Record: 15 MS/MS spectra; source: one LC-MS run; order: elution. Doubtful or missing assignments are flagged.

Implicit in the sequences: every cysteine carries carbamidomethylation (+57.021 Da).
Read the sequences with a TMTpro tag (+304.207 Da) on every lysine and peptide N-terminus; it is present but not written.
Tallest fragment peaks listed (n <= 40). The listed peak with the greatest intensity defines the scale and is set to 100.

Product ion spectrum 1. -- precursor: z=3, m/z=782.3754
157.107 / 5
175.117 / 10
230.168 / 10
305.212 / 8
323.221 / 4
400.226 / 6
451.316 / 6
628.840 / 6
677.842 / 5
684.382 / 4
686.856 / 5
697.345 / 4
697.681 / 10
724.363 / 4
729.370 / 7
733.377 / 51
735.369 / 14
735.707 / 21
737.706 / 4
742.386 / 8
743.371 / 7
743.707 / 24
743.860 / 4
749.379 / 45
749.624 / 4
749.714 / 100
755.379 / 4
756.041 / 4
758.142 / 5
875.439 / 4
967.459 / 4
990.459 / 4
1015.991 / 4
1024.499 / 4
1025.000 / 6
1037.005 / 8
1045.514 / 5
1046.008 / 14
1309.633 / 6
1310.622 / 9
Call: S(ph)ISADDDLQESSRRPQR as its M+1 isotope
Posterior probability: 60%
Not ruled out: SIS(ph)ADDDLQESSRRPQR as its M+1 isotope (confidence 25%)
Same sequence; the site is what is uncertain.
Protein match: Negative elongation factor E (NELFE, P18615)
Matched peaks (top candidate): 157.107 [y1-H2O]; 175.117 [y1]; 305.212 [intact tag]; 400.226 [y3]; 628.840 [y10++]; 677.842 [y11-NH3++]; 743.860 [y12++]; 749.379 [precursor-H3PO4+++]; 749.714 [precursor-H3PO4+++ isotope]; 875.439 [b6-H3PO4]; 990.459 [b7-H3PO4]

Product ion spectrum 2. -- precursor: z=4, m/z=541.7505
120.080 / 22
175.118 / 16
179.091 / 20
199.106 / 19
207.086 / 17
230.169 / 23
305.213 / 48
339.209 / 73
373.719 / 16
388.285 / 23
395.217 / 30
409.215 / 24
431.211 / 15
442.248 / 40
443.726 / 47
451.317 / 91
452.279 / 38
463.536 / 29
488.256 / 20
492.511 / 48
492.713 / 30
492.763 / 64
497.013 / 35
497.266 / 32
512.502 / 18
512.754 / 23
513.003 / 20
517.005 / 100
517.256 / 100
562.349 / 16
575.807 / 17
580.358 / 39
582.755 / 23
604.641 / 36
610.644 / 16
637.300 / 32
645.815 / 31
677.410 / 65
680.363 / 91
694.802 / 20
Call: FNGGHS(ph)PTHS(ph)PEK as its M+1 isotope
Posterior probability: 98%
Modifications: phosphorylation on S6 and phosphorylation on S10 | Calculated monoisotopic mass: 2161.9844 Da | Explained intensity: 61% | Protein match: CD2-associated protein (CD2AP, Q9Y5K6) | Residues whose order the peaks leave open: N2-G4, P7-S10
Matched peaks: 120.080 [immonium F]; 199.106 [int. PT]; 305.213 [intact tag]; 339.209 [y3++]; 373.719 [y4-H3PO4++]; 409.215 [b5++]; 442.248 [y5-H3PO4++]; 443.726 [b6-H3PO4++]; 451.317 [y1]; 452.279 [b1]; 492.713 [b6++]; 517.005 [precursor-H3PO4++++]; 517.256 [precursor-H3PO4++++ isotope]; 562.349 [y2-H2O]; 580.358 [y2]; 582.755 [b8-H2O++]; 677.410 [y3]; 680.363 [b4]; 694.802 [b10-H3PO4++]

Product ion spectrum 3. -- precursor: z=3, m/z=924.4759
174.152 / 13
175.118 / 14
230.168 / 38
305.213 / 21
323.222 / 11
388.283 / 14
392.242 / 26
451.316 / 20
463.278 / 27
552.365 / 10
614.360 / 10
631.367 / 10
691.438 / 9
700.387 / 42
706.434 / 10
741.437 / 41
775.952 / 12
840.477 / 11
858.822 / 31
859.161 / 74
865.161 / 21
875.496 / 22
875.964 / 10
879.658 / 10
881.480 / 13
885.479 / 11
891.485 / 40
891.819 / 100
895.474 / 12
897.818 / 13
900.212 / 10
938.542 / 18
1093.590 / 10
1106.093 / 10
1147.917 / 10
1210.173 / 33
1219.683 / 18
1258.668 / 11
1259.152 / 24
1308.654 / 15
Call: SAPAS(ph)PVQS(ph)PAKEAETK as its M+1 isotope
Posterior probability: 90%
Not ruled out: SAPAS(ph)PVQ(deam)S(ph)PAKEAETK (confidence 5%)
The extra dalton could be deamidation or an isotope peak.
Modifications: phosphorylation on S5 and phosphorylation on S9 | Calculated monoisotopic mass: 2769.4173 Da | Explained intensity: 42% | Protein match: Beta-adducin (ADD2, P35612) | Residues whose order the peaks leave open: P3-A4, S5-S9, P10-K12, E13-E15
Matched peaks (top candidate): 305.213 [intact tag]; 392.242 [b1]; 451.316 [y1]; 463.278 [b2]; 552.365 [y2]; 631.367 [b4]; 700.387 [b5-H3PO4]; 741.437 [y8++]; 775.952 [y9-H3PO4++]; 881.480 [y5]; 891.485 [precursor-H3PO4+++]; 891.819 [precursor-H3PO4+++ isotope]

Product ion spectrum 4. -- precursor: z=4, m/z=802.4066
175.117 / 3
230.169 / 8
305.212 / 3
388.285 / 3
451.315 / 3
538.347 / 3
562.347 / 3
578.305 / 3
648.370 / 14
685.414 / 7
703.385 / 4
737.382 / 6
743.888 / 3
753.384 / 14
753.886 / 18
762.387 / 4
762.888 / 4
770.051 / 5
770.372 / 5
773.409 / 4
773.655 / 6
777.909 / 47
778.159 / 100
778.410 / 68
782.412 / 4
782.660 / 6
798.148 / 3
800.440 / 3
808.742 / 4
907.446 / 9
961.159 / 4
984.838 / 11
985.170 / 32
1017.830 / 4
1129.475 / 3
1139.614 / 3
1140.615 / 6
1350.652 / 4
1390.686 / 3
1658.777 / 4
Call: SGEIKGN(deam)GS(ph)GGSRENSTVDFSK
Posterior probability: 75%
Not ruled out: SGEIKGNGSGGS(ph)RENSTVDFSK as its M+1 isotope (confidence 5%); SGEIKGNGS(ph)GGSRENSTVDFSK as its M+1 isotope (confidence 5%)
Protein match: Sodium bicarbonate cotransporter 3 (SLC4A7, Q9Y6M7)
Matched peaks (top candidate): 305.212 [intact tag]; 451.315 [y1]; 538.347 [y2]; 562.347 [b5++]; 578.305 [b3]; 648.370 [b7++]; 685.414 [y3]; 743.888 [y10++]; 777.909 [precursor-H3PO4++++]; 778.159 [precursor-H3PO4++++ isotope]; 778.410 [precursor-H3PO4++++ 2nd isotope]; 798.148 [precursor-NH3++++]; 800.440 [y4]; 907.446 [y15-H3PO4++]

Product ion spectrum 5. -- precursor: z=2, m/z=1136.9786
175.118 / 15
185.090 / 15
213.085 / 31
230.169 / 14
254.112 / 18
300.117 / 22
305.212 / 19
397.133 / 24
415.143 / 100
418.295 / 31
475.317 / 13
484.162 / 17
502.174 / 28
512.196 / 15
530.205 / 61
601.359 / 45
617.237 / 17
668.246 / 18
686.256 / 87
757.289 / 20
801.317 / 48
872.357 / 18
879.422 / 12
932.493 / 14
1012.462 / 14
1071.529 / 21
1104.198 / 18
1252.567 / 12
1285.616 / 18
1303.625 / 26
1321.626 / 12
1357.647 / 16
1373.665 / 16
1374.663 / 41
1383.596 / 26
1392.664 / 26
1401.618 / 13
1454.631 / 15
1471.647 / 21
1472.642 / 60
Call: LGGSPT(ph)N(deam)GNSMAPSSPDSDP
Posterior probability: 45%
Not ruled out: LGGS(ph)PTNGNSMAPSSPDSDP as its M+1 isotope (confidence 40%)
Matched peaks (top candidate): 185.090 [int. SP]; 213.085 [y2-H2O]; 300.117 [y3-H2O]; 305.212 [intact tag]; 415.143 [y4-H2O]; 418.295 [b1]; 475.317 [b2]; 512.196 [y5-H2O]; 530.205 [y5]; 601.359 [b4-H2O]; 617.237 [y6]; 686.256 [y7-H2O]; 801.317 [y8]; 872.357 [y9]; 879.422 [b6-H2O]; 1012.462 [b7]; 1303.625 [b11-H3PO4]; 1374.663 [b12-H3PO4]; 1383.596 [b11-H2O]; 1454.631 [b12-H2O]; 1472.642 [b12]

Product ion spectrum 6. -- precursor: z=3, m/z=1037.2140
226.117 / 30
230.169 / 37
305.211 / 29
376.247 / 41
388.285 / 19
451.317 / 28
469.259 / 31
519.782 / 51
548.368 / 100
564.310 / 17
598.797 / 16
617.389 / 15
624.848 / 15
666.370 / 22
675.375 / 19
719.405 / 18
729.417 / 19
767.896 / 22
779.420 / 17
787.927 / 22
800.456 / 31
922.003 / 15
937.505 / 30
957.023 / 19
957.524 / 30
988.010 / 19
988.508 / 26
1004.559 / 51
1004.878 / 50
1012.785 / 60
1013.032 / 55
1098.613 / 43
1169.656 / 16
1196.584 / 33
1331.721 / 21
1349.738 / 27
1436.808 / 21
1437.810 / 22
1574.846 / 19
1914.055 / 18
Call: APQAGAHTPLTPQPGLAPQQQS(ph)PK as its M+1 isotope
Posterior probability: 99%
Modifications: phosphorylation on S22 | Calculated monoisotopic mass: 3107.6414 Da | Explained intensity: 69% | Protein match: Granule associated Rac and RHOG effector protein 1 (GARRE1, O15063) | Residues whose order the peaks leave open: P2-G5, P9-L10, P12-Q13, P14-A17, P18-S22
Matched peaks: 226.117 [int. PQ]; 305.211 [intact tag]; 376.247 [b1]; 451.317 [y1]; 469.259 [b7++]; 519.782 [b8++]; 548.368 [y2]; 564.310 [int. PQPGLA]; 598.797 [y7++]; 617.389 [y3-H3PO4]; 624.848 [b10++]; 666.370 [b11-H2O++]; 675.375 [b11++]; 729.417 [b5]; 767.896 [y11++]; 779.420 [b13-NH3++]; 787.927 [b13++]; 800.456 [b6]; 937.505 [b7]; 957.023 [b17++]; 957.524 [b17++ isotope]; 1098.613 [y7-H3PO4]; 1169.656 [y8-H3PO4]; 1196.584 [y7]; 1331.721 [b11-H2O]; 1349.738 [b11]; 1436.808 [y11-H3PO4]; 1437.810 [y11-H3PO4 isotope]; 1574.846 [b13]

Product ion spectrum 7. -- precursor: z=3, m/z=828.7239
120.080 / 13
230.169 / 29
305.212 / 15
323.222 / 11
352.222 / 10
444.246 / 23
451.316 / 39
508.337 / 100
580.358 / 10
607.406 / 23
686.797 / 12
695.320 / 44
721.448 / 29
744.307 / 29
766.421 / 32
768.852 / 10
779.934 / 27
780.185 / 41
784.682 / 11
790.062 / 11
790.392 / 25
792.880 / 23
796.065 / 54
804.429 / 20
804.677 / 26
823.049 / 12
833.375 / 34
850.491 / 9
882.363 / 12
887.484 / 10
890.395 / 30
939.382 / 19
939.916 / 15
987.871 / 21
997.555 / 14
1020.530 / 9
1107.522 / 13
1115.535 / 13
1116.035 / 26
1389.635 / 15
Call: RIES(ph)DEEEDFENVGK
Posterior probability: 99%
Modifications: phosphorylation on S4 | Calculated monoisotopic mass: 2483.1714 Da | Explained intensity: 60% | Protein match: Remodeling and spacing factor 1 (RSF1, Q96T23) | Residues whose order the peaks leave open: R1-E3, S4-E8
Matched peaks: 120.080 [immonium F]; 305.212 [intact tag]; 352.222 [b3++]; 444.246 [b5-H3PO4++]; 451.316 [y1]; 508.337 [y2]; 607.406 [y3]; 686.797 [b8++]; 695.320 [b9-H3PO4++]; 721.448 [y4]; 744.307 [b9++]; 768.852 [b10-H3PO4++]; 796.065 [precursor-H3PO4+++]; 823.049 [precursor-NH3+++]; 833.375 [b11-H3PO4++]; 850.491 [y5]; 882.363 [b11++]; 887.484 [b5-H3PO4]; 890.395 [b12-H3PO4++]; 939.382 [b12++]; 997.555 [y6]; 1389.635 [b9-H3PO4]

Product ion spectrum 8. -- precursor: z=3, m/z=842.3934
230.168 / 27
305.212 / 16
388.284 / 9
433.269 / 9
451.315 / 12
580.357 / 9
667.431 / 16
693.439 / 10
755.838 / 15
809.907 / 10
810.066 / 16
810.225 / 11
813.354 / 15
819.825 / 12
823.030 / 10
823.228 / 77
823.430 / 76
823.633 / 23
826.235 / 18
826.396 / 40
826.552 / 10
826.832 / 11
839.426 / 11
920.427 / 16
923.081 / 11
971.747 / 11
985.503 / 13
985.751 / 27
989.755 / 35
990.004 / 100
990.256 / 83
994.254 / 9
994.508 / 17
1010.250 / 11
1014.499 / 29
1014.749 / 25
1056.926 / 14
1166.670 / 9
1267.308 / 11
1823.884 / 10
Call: QNGSNDSDRYSDNEEGK as its M+2 isotope
Posterior probability: 55%
Matched peaks: 305.212 [intact tag]; 433.269 [b1]; 451.315 [y1]; 755.838 [b11-H2O++]; 813.354 [b12-H2O++]; 920.427 [b6]

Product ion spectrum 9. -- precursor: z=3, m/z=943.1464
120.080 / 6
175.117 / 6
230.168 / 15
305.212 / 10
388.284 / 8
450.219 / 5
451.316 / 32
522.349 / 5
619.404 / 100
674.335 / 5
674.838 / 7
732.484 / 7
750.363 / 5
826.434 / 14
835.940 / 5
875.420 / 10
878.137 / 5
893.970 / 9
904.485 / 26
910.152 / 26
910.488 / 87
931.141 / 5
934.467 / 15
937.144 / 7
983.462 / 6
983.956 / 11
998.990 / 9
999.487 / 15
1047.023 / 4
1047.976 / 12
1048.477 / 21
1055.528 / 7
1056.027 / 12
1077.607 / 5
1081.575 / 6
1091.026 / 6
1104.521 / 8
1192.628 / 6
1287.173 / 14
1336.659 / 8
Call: RRS(ph)DSTLFSTVDTDEIPAK as its M+1 isotope
Posterior probability: 55%
Not ruled out: RRSDS(ph)TLFSTVDTDEIPAK as its M+1 isotope (confidence 20%); RRSDST(ph)LFSTVDTDEIPAK as its M+1 isotope (confidence 10%); RRSDSTLFS(ph)TVDTDEIPAK as its M+1 isotope (confidence 10%)
Same sequence; the site is what is uncertain.
Protein match: Sentrin-specific protease 2 (SENP2, Q9HC62)
Matched peaks (top candidate): 120.080 [immonium F]; 305.212 [intact tag]; 450.219 [b4++]; 451.316 [y1]; 522.349 [y2]; 619.404 [y3]; 674.335 [b8++]; 674.838 [b8++ isotope]; 732.484 [y4]; 826.434 [b12-H3PO4++]; 875.420 [b12++]; 910.152 [precursor-H3PO4+++]; 910.488 [precursor-H3PO4+++ isotope]; 934.467 [b14-H3PO4++]; 937.144 [precursor-NH3+++]; 983.462 [b14++]; 983.956 [b14++ isotope]; 998.990 [b15-H3PO4++]; 999.487 [b15-H3PO4++ isotope]; 1047.976 [b15++]; 1048.477 [b15++ isotope]; 1055.528 [b16-H3PO4++]; 1056.027 [b16-H3PO4++ isotope]; 1077.607 [y7]; 1104.521 [b16++]; 1192.628 [y8]

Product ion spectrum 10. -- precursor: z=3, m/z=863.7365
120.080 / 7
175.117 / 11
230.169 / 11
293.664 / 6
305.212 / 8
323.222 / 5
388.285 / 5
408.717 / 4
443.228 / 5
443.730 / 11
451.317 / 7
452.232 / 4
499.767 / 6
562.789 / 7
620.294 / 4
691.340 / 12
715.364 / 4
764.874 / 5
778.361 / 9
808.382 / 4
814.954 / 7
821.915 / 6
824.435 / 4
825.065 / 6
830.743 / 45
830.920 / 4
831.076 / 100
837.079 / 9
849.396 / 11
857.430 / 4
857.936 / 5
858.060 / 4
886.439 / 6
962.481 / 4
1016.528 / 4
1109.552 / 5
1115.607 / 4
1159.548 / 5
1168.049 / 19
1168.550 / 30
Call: DRFFQGS(ph)QEFLASASASAER as its M+1 isotope
Posterior probability: 90%
Modifications: phosphorylation on S7 | Calculated monoisotopic mass: 2587.2029 Da | Explained intensity: 54% | Protein match: Zinc finger CCCH-type antiviral protein 1 (ZC3HAV1, Q7Z2W4) | Residues whose order the peaks leave open: D1-Q5, G6-E9, S13-A14, S15-E19
Matched peaks: 120.080 [immonium F]; 175.117 [y1]; 305.212 [intact tag]; 499.767 [b5++]; 562.789 [b7-H3PO4++]; 620.294 [y6]; 764.874 [b10-H3PO4++]; 778.361 [y8]; 830.743 [precursor-H3PO4+++]; 831.076 [precursor-H3PO4+++ isotope]; 849.396 [y9]; 962.481 [y10]; 1109.552 [y11]

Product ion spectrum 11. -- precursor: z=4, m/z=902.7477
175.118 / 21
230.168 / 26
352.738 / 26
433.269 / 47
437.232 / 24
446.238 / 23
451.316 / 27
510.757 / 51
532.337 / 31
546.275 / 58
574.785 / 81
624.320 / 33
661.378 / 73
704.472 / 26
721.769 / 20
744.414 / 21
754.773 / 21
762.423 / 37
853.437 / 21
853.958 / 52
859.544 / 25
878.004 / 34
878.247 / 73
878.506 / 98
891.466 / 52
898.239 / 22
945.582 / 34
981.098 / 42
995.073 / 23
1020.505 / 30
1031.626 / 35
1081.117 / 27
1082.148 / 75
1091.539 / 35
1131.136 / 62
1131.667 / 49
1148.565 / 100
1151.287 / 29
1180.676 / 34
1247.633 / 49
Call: QVETEEAGVVTTATASVNLKVS(ph)PKR as its M+1 isotope
Posterior probability: 75%
Not ruled out: QVETEEAGVVTTATAS(ph)VNLKVSPKR as its M+1 isotope (confidence 20%)
Same sequence; the site is what is uncertain.
Protein match: PC4 and SFRS1-interacting protein (PSIP1, O75475)
Matched peaks (top candidate): 175.118 [y1]; 352.738 [y3++]; 433.269 [b1]; 532.337 [b2]; 661.378 [b3]; 704.472 [y3]; 744.414 [b4-H2O]; 762.423 [b4]; 859.544 [y10-H3PO4++]; 878.004 [precursor-H3PO4++++]; 878.247 [precursor-H3PO4++++ isotope]; 878.506 [precursor-H3PO4++++ 2nd isotope]; 891.466 [b5]; 898.239 [precursor-NH3++++]; 945.582 [y12-H3PO4++]; 981.098 [y13-H3PO4++]; 1020.505 [b6]; 1031.626 [y14-H3PO4++]; 1082.148 [y15-H3PO4++]; 1091.539 [b7]; 1131.136 [y15++]; 1148.565 [b8]; 1180.676 [y16++]; 1247.633 [b9]

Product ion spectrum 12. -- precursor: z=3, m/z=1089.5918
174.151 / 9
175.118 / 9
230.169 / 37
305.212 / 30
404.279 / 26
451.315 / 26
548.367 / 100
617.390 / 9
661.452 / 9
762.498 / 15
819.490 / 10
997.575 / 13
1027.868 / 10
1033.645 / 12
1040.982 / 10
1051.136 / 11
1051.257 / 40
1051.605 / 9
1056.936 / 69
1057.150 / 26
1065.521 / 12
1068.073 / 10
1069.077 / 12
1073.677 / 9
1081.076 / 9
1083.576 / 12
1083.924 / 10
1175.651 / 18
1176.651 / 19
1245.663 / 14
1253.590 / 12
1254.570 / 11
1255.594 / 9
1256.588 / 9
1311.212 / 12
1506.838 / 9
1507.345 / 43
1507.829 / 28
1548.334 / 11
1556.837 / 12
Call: VNVTTLQDGKGTGS(ph)ADSIATLPK as its M+1 isotope
Posterior probability: 60%
Not ruled out: VNVTTLQDGKGT(ph)GSADSIATLPK as its M+1 isotope (confidence 25%)
Same sequence; the site is what is uncertain.
Protein match: DNA excision repair protein ERCC-6-like (ERCC6L, Q2NKX8)
Matched peaks (top candidate): 305.212 [intact tag]; 404.279 [b1]; 451.315 [y1]; 548.367 [y2]; 617.390 [b3]; 661.452 [y3]; 762.498 [y4]; 819.490 [b5]; 1033.645 [y7]; 1068.073 [b16-H3PO4++]; 1083.576 [precursor-NH3+++]; 1175.651 [b8]; 1176.651 [b8 isotope]

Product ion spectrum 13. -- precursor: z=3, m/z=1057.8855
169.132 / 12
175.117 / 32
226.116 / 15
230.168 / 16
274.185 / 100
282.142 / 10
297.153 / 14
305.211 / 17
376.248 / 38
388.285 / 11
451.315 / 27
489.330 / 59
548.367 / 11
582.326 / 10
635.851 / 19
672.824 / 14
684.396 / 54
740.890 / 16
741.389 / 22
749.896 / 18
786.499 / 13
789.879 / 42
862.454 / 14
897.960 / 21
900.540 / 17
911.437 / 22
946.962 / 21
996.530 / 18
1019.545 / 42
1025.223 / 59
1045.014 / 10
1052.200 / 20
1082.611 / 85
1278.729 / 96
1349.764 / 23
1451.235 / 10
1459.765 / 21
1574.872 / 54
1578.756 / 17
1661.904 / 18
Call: AIPTVNHS(ph)GTFSPQAPVPTTVPVVDVR as its M+1 isotope
Posterior probability: 95%
Modifications: phosphorylation on S8 | Calculated monoisotopic mass: 3169.6498 Da | Explained intensity: 72% | Protein match: Serine/threonine-protein kinase N2 (PKN2, Q16513) | Residues whose order the peaks leave open: P3-V5, H7-F11, P13-Q14, P16-V17, P18-V21, P22-D25
Matched peaks: 175.117 [y1]; 226.116 [int. PQ]; 274.185 [y2]; 297.153 [int. PQA]; 305.211 [intact tag]; 376.248 [b1]; 489.330 [b2]; 582.326 [b9-H3PO4++]; 672.824 [b10-H2O++]; 684.396 [y6]; 749.896 [b12-H3PO4++]; 786.499 [b5]; 789.879 [b12-H2O++]; 862.454 [b14-H3PO4++]; 897.960 [b15-H3PO4++]; 900.540 [b6]; 911.437 [b14++]; 946.962 [b15++]; 1045.014 [b17++]; 1082.611 [y10]; 1278.729 [y12]; 1349.764 [y13]; 1574.872 [y15]; 1578.756 [b12-H2O]; 1661.904 [y16]

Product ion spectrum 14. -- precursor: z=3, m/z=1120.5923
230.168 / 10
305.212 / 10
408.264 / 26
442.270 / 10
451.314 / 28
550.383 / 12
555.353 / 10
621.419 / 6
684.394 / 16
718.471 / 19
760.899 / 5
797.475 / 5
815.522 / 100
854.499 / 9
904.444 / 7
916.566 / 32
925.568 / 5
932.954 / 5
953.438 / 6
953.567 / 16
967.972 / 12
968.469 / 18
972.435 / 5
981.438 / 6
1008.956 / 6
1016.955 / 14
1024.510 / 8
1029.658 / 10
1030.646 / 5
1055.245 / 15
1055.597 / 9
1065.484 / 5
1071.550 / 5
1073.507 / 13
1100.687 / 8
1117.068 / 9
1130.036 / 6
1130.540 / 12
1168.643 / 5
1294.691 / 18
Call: HIELGVTGGGS(ph)PENGDGALLAITPPAVK as its M+1 isotope
Posterior probability: 95%
Modifications: phosphorylation on S11 | Calculated monoisotopic mass: 3357.7831 Da | Explained intensity: 84% | Protein match: Helicase SRCAP (SRCAP, Q6ZRS2) | Residues whose order the peaks leave open: T7-G9, G10-G17
Matched peaks: 305.212 [intact tag]; 408.264 [y5++]; 442.270 [b1]; 451.314 [y1]; 550.383 [y2]; 555.353 [b2]; 621.419 [y3]; 684.394 [b3]; 718.471 [y4]; 760.899 [b13-H3PO4++]; 797.475 [b4]; 815.522 [y5]; 854.499 [b5]; 916.566 [y6]; 925.568 [a6]; 953.567 [b6]; 967.972 [b18-H3PO4++]; 968.469 [b18-H3PO4++ isotope]; 972.435 [b17-H2O++]; 981.438 [b17++]; 1016.955 [b18++]; 1024.510 [b19-H3PO4++]; 1029.658 [y7]; 1073.507 [b19++]; 1100.687 [y8]; 1130.036 [b20++]; 1130.540 [b20++ isotope]; 1168.643 [b9]; 1294.691 [b11-H3PO4]

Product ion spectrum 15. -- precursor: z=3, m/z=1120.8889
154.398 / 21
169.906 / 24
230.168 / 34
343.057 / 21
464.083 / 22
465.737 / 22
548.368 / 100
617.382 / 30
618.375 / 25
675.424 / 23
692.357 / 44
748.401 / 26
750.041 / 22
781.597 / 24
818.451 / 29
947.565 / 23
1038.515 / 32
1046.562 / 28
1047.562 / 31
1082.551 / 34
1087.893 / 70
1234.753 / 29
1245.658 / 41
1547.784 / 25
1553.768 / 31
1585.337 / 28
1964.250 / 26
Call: ALEAELDAQHLSETFDNIDNLS(ph)PK as its M+2 isotope
Posterior probability: 90%
Modifications: phosphorylation on S22 | Calculated monoisotopic mass: 3357.6627 Da | Explained intensity: 32% | Residues whose order the peaks leave open: A1-E3, A4-E5, L6-D7, A8-Q9, H10-L11, S12-S22, P23-K24
Matched peaks: 548.368 [y2]; 618.375 [b3]; 748.401 [b11++]; 818.451 [b5]; 1046.562 [b7]; 1047.562 [b7 isotope]; 1245.658 [b9]

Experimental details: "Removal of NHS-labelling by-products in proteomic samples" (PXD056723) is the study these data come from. The study's record names Homo sapiens and Bos taurus. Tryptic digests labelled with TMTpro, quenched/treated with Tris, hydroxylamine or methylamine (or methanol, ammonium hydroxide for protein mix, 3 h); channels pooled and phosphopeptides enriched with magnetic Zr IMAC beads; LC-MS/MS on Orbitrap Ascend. Recorded for this sample: strain: Expi293; material: cell line tryptic peptides; treatment: pooled quench conditions; extract: phosphopeptide enriched (Zr IMAC); pooled channels: Tris, hydroxylamine, methylamine quench. Peptides were generated by digestion with trypsin. Fragmentation: HCD; instrument: Orbitrap Ascend.